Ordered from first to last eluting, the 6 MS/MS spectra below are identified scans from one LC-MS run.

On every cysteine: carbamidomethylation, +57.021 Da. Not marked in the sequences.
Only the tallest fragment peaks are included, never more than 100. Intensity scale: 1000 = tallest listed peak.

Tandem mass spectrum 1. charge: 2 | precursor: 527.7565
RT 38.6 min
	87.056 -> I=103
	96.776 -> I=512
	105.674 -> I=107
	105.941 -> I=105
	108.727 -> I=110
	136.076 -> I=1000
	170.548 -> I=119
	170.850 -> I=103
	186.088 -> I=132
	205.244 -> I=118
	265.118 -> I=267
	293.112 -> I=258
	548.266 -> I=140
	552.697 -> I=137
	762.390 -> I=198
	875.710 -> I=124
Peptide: YETLSQGEK
Est. probability: 90%
Marked peaks:
ion	m/z
Imm-Y	136.076
a2	265.118
b2	293.112
y7	762.390
y5	548.266
int. QG	186.088

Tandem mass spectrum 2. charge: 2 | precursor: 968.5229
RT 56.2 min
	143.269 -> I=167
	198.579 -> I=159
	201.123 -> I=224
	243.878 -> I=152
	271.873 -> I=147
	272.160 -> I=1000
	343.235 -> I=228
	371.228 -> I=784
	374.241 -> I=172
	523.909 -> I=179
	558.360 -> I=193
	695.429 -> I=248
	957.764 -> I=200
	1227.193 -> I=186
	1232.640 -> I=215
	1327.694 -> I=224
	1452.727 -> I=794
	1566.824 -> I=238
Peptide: TVAVIGYGSQGHAHALNLK
Est. probability: 90%
Marked peaks:
ion	m/z
b3	272.160
y14	1452.727
b4	371.228
a4	343.235
b2	201.123
y12	1232.640
y5	558.360
y3	374.241

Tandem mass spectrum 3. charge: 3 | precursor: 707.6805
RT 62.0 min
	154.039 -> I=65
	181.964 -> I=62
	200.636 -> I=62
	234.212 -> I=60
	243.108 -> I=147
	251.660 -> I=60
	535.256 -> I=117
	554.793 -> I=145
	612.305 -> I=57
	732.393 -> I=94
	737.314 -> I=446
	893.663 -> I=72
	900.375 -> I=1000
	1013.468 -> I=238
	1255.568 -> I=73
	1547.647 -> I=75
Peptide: EKGHTVTIGGQLYSDAMGEK
Est. probability: 90%
Marked peaks:
ion	m/z
y8	900.375
y7	737.314
y9	1013.468
int. GGQ	243.108
b11^2+	554.793
y5	535.256
y12	1255.568

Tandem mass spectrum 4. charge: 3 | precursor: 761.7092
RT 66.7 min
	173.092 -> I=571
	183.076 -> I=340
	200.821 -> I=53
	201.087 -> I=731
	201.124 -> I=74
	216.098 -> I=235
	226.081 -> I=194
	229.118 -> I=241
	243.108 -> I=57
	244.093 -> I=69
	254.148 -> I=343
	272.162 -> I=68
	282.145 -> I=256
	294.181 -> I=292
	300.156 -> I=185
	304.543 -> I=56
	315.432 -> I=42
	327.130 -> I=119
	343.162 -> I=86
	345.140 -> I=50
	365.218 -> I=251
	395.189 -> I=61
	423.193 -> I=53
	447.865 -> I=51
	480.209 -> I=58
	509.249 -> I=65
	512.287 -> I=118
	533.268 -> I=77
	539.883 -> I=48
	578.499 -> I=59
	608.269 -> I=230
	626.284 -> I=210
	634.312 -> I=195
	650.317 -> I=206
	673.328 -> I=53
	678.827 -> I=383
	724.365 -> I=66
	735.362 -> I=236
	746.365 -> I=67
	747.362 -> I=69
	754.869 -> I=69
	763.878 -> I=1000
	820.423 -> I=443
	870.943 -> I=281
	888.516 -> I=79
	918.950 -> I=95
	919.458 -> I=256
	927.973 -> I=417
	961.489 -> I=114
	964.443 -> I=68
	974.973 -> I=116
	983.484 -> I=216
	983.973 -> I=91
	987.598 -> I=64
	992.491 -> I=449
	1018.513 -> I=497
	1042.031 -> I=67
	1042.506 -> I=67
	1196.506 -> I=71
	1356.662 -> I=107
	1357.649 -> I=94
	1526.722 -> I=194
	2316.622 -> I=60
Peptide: EAVENTLGIGSGHGPTNHFAFK
Est. probability: 99%
Marked peaks:
ion	m/z
y15^2+	763.878
b2	201.087
a2	173.092
y9	1018.513
y19^2+	992.491
y16^2+	820.423
y18^2+	927.973
y13^2+	678.827
b2-H2O	183.076
y2	294.181
y17^2+	870.943
b3-H2O	282.145
y18-NH3^2+	919.458
y3	365.218
int. VE	229.118
y14^2+	735.362
int. NT	216.098
y19-H2O^2+	983.484
b6-H2O	626.284
y12^2+	650.317
int. EN-H2O	226.081
b3	300.156
int. ENT-H2O	327.130
y4	512.287
y8	961.489
y13	1356.662
y18-H2O^2+	918.950
y19-NH3^2+	983.973
int. VEN	343.162
int. VE-CO	201.124
y15-H2O^2+	754.869
int. EN	244.093
a3	272.162
y20^2+	1042.031
y6-NH3	746.365
int. ENT	345.140

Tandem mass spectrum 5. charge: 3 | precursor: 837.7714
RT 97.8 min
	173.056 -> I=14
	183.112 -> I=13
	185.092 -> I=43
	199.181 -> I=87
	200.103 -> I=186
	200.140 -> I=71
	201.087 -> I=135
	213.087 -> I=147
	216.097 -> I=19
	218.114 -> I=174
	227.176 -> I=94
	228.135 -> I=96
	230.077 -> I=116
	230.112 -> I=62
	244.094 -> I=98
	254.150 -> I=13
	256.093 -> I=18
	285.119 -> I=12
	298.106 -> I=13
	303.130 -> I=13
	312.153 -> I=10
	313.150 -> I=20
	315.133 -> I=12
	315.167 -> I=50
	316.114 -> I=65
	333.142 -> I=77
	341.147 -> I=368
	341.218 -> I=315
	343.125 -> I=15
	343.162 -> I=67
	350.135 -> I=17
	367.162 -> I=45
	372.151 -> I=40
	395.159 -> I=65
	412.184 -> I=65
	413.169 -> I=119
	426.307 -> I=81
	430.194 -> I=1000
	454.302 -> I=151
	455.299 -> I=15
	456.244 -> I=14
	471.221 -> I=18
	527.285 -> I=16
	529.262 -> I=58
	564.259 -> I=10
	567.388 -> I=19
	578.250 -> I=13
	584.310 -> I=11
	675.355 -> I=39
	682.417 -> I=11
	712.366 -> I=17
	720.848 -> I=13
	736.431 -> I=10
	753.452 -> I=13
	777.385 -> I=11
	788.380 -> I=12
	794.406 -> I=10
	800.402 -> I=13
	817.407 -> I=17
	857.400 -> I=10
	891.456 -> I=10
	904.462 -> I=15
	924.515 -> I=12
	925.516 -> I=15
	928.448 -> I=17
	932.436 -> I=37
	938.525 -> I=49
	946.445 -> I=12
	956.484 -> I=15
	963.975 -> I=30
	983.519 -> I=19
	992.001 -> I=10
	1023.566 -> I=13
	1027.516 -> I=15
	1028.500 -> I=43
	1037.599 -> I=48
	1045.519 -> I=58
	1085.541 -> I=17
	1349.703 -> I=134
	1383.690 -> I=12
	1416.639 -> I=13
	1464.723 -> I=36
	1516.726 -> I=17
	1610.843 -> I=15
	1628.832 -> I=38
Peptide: LLNIIDANAVLDKESSQSAVPDQA
Est. probability: 99%
Marked peaks:
ion	m/z
y4	430.194
int. PDQ	341.147
b3	341.218
y2-H2O	200.103
y2	218.114
b4	454.302
int. PD	213.087
y2-NH3	201.087
y4-NH3	413.169
int. DQ	244.094
int. LN	228.135
b2	227.176
a2	199.181
a4	426.307
y3	333.142
int. LN-CO	200.140
y4-H2O	412.184
y3-NH3	316.114
y5	529.262
b9	938.525
b10	1037.599
int. PD-CO	185.092
int. DANA	372.151
b19-NH3^2+	983.519
int. SQ	216.097
b5	567.388
int. NIID	456.244
b7	753.452
int. SSQ	303.130
y3-H2O	315.133
int. SSQ-H2O	285.119
b6	682.417
b7-NH3	736.431

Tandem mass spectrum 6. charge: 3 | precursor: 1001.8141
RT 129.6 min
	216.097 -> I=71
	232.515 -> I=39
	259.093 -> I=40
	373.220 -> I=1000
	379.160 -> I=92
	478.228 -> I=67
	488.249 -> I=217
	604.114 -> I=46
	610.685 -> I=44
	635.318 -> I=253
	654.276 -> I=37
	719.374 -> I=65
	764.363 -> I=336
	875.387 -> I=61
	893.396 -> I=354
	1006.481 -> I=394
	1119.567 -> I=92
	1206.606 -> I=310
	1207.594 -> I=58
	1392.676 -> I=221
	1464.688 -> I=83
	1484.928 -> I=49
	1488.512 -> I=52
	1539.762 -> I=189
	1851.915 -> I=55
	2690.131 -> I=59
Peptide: NTYVQLTEEGTEVFWSLLEEFDPTR
Est. probability: 99%
Marked peaks:
ion	m/z
y3	373.220
y8	1006.481
y7	893.396
y6	764.363
y10	1206.606
y5	635.318
y11	1392.676
y4	488.249
y12	1539.762
b3	379.160
y9	1119.567
b13	1464.688
b2	216.097
b4	478.228
b6	719.374
y7-H2O	875.387
y15-NH3	1851.915
int. EE	259.093

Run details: Species listed for the study: Escherichia coli and Bacillus subtilis subsp. subtilis 6051-HGW. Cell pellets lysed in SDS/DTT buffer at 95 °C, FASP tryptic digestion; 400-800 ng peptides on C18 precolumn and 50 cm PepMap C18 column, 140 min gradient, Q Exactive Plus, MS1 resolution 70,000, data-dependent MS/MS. Experimental condition: strain: ATCC 6051; material: cells; medium: Bacillus minimal medium with glucose; treatment: glucose-2-13C labeling; dose: 0% 13C2 glucose (natural abundance). The enzyme used for digestion was trypsin. Mass spectrometer: Q Exactive Plus. Fragmentation method: HCD.